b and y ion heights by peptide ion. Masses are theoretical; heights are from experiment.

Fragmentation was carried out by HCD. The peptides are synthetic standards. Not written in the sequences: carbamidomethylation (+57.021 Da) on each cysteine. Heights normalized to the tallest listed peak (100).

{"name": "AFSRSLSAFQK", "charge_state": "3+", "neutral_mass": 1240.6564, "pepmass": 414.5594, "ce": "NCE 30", "peak_list": {"512.283": [100, "y9 2+"], "147.113": [73, "y1"], "585.817": [53, "y10 2+"], "749.394": [47, "b7"], "580.309": [18, "y5"], "422.240": [18, "y3"], "275.171": [18, "y2"], "219.113": [13, "b2"], "493.277": [13, "y4"], "462.246": [4, "b4"], "549.278": [3, "b5"], "662.362": [3, "b6"], "780.425": [3, "y7"]}}

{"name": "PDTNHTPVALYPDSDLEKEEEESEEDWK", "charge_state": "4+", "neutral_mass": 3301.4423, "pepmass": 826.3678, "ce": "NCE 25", "peak_list": {"1047.437": [100, "y17 2+"], "698.627": [48, "y17 3+"], "523.767": [41, "b10 2+"], "467.225": [31, "b9 2+"], "1046.526": [27, "b10"], "605.299": [19, "b11 2+"], "333.192": [17, "y2"], "933.431": [15, "b17 2+"], "933.442": [15, "b9"], "752.982": [15, "y18 3+"], "1209.590": [14, "b11"], "1128.969": [13, "y18 2+"], "431.706": [10, "b8 2+"], "997.479": [9, "b18 2+"], "666.276": [7, "y16 3+"], "666.284": [7, "b6"], "941.397": [7, "y15 2+"], "998.911": [6, "y16 2+"], "862.405": [4, "b8"], "1221.029": [4, "y20 2+"], "1185.511": [4, "y19 2+"], "333.646": [3, "b6 2+"], "793.336": [3, "y6"], "213.087": [3, "b2"], "879.729": [3, "y22 3+"], "922.379": [2, "y7"], "577.262": [2, "y4"], "1180.464": [2, "y9"], "448.219": [2, "y3"], "840.368": [2, "y13 2+"], "565.237": [2, "b5"], "147.113": [2, "y1"], "706.304": [1, "y5"], "1319.090": [1, "y22 2+"], "897.881": [1, "y14 2+"], "783.826": [1, "y12 2+"], "719.304": [1, "y11 2+"], "1437.602": [1, "y11"], "283.122": [1, "b5 2+"], "382.172": [1, "b7 2+"], "1309.507": [1, "y10"], "665.322": [1, "b18 3+"]}}

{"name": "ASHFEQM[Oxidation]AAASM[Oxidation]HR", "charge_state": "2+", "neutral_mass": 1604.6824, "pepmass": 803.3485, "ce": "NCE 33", "peak_list": {"296.135": [100, "b3"], "572.246": [35, "b5"], "443.204": [30, "b4"], "724.314": [28, "y12 2+"], "759.357": [26, "y7"], "175.119": [22, "y1"], "1163.493": [20, "y10"], "688.320": [19, "y6"], "700.305": [19, "b6"], "617.282": [16, "y5"], "1034.451": [15, "y9"], "1310.562": [13, "y11"], "546.245": [11, "y4"], "312.178": [11, "y2"], "767.830": [8, "y13 2+"], "847.340": [7, "b7"], "989.415": [7, "b9"], "918.377": [6, "b8"], "1060.452": [5, "b10"], "459.213": [4, "y3"]}}

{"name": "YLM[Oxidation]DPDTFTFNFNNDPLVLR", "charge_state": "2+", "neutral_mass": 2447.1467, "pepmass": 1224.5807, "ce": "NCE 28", "peak_list": {"597.408": [100, "y5"], "1201.632": [60, "y10"], "1449.749": [59, "y12"], "1909.944": [33, "y16"], "955.476": [26, "y16 2+"], "1087.589": [23, "y9"], "940.521": [22, "y8"], "1086.507": [20, "y18 2+"], "999.413": [20, "b8"], "826.478": [20, "y7"], "175.119": [20, "y1"], "1348.701": [20, "y11"], "288.203": [20, "y2"], "424.190": [19, "b3"]}}

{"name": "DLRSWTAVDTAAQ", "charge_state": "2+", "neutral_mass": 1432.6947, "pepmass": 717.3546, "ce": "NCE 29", "peak_list": {"147.076": [100, "y1"], "218.114": [75, "y2"], "1287.633": [52, "b12"], "1216.596": [50, "b11"], "929.484": [45, "b8"], "830.416": [38, "b7"], "1044.511": [34, "b9"], "573.283": [29, "b10 2+"], "1145.559": [17, "b10"], "465.246": [17, "b8 2+"], "759.378": [11, "b6"], "289.151": [10, "y3"], "522.759": [9, "b9 2+"], "658.331": [8, "b5"], "415.711": [8, "b7 2+"], "505.225": [6, "y5"], "385.219": [5, "b3"], "390.198": [5, "y4"], "608.801": [4, "b11 2+"], "604.294": [2, "y6"], "472.251": [2, "b4"], "644.320": [2, "b12 2+"], "229.118": [1, "b2"], "380.193": [1, "b6 2+"], "675.331": [1, "y7"], "1205.591": [1, "y11"], "776.378": [1, "y8"]}}

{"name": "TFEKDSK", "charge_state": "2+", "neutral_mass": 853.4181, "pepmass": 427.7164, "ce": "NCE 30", "peak_list": {"234.145": [100, "y2"], "606.309": [93, "y5"], "621.288": [47, "b5"], "249.123": [29, "b2"], "377.193": [26, "y6 2+"], "753.378": [23, "y6"], "147.113": [22, "y1"], "477.267": [21, "y4"], "349.172": [21, "y3"], "378.166": [6, "b3"], "506.261": [4, "b4"], "708.320": [3, "b6"], "303.658": [1, "y5 2+"]}}

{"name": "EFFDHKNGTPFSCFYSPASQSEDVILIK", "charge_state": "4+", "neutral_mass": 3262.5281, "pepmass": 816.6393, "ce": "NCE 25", "peak_list": {"916.535": [100, "y8"], "982.917": [89, "b16 2+"], "650.361": [63, "y12 2+"], "1066.962": [44, "b18 2+"], "857.870": [43, "b14 2+"], "829.503": [41, "y7"], "1131.626": [37, "y10"], "939.401": [32, "b15 2+"], "700.460": [30, "y6"], "1044.594": [21, "y9"], "784.335": [20, "b13 2+"], "373.281": [20, "y3"], "1299.715": [19, "y12"], "147.113": [18, "y1"], "260.197": [14, "y2"], "486.365": [14, "y4"], "693.877": [14, "y13 2+"], "655.614": [13, "b16 3+"], "1110.478": [12, "b19 2+"], "1202.663": [12, "y11"], "585.433": [11, "y5"], "566.316": [10, "y10 2+"], "1076.480": [10, "b9"], "1174.507": [9, "b20 2+"], "918.410": [7, "b7"], "1389.593": [7, "b24 2+"], "1386.747": [7, "y13"], "1340.058": [6, "b23 2+"], "740.655": [6, "b19 3+"], "538.743": [5, "b9 2+"], "522.800": [5, "y9 2+"], "711.644": [5, "b18 3+"], "458.771": [4, "y8 2+"], "660.804": [4, "b11 2+"], "1446.135": [3, "b25 2+"], "687.965": [3, "b17 3+"], "277.118": [3, "b2"], "626.603": [2, "b15 3+"], "1031.444": [2, "b17 2+"], "893.708": [2, "b23 3+"], "676.273": [2, "b5"], "539.214": [2, "b4"], "704.320": [2, "b12 2+"], "1320.601": [2, "b11"], "804.367": [2, "b6"], "783.341": [2, "b20 3+"], "1094.535": [1, "y19 2+"]}}

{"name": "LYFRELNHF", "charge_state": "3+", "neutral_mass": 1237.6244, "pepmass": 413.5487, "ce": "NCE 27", "peak_list": {"563.277": [100, "y8 2+"], "481.746": [70, "y7 2+"], "166.086": [12, "y1"], "303.145": [11, "y2"], "408.212": [10, "y6 2+"], "277.155": [3, "b2"], "709.367": [3, "b5"], "417.188": [2, "y3"], "936.494": [2, "b7"], "815.416": [2, "y6"], "659.315": [1, "y5"], "530.272": [1, "y4"], "962.484": [1, "y7"]}}

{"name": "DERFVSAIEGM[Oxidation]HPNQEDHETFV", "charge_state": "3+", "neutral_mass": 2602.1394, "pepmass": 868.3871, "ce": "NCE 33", "peak_list": {"986.429": [100, "b17 2+"], "805.384": [46, "b7"], "1047.510": [43, "b9"], "928.915": [37, "b16 2+"], "918.468": [37, "b8"], "265.155": [33, "y2"], "1104.532": [30, "b10"], "747.331": [26, "y6"], "1251.567": [23, "b11"], "1215.528": [22, "y10"], "864.394": [22, "b15 2+"], "245.077": [20, "b2"], "1054.958": [13, "b18 2+"], "632.304": [12, "y5"], "800.365": [12, "b14 2+"], "647.315": [11, "b5"], "552.770": [10, "b10 2+"], "734.347": [8, "b6"], "118.086": [6, "y1"]}}

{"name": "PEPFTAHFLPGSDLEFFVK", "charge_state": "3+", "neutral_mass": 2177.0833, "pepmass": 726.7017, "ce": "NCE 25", "peak_list": {"976.501": [100, "y17 2+"], "227.103": [63, "b2"], "1138.578": [49, "y10"], "520.764": [41, "b9 2+"], "464.222": [37, "b8 2+"], "569.793": [35, "y10 2+"], "521.266": [21, "y9 2+"], "390.687": [16, "b7 2+"], "1041.525": [14, "y9"], "1040.520": [10, "b9"], "1251.662": [6, "y11"], "1041.023": [4, "y18 2+"], "626.335": [4, "y11 2+"], "927.436": [4, "b8"], "780.367": [4, "b7"], "854.441": [3, "y15 2+"], "768.398": [3, "y13 2+"], "147.113": [3, "y1"], "893.428": [3, "b16 2+"], "540.318": [3, "y4"], "1398.730": [3, "y12"], "782.445": [2, "y6"], "669.361": [2, "y5"], "984.504": [2, "y8"], "569.290": [2, "b10 2+"], "897.472": [2, "y7"], "698.830": [2, "b13 2+"], "246.181": [2, "y2"], "643.309": [2, "b6"], "819.894": [2, "b15 2+"], "597.801": [1, "b11 2+"], "927.975": [1, "y16 2+"], "324.155": [1, "b3"], "393.250": [1, "y3"]}}

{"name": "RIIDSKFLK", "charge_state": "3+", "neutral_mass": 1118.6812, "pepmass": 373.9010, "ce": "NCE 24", "peak_list": {"311.700": [100, "y5 2+"], "498.303": [78, "b4"], "407.265": [18, "y3"], "147.113": [12, "y1"], "270.192": [7, "b2"], "585.336": [6, "b5"], "487.295": [6, "b8 2+"], "383.277": [5, "b3"], "430.753": [4, "b7 2+"], "713.430": [4, "b6"], "260.197": [3, "y2"], "535.360": [3, "y4"], "622.392": [3, "y5"], "737.419": [3, "y6"], "268.184": [3, "y4 2+"], "357.219": [2, "b6 2+"], "369.213": [1, "y6 2+"], "860.499": [1, "b7"], "850.503": [1, "y7"], "204.136": [1, "y3 2+"]}}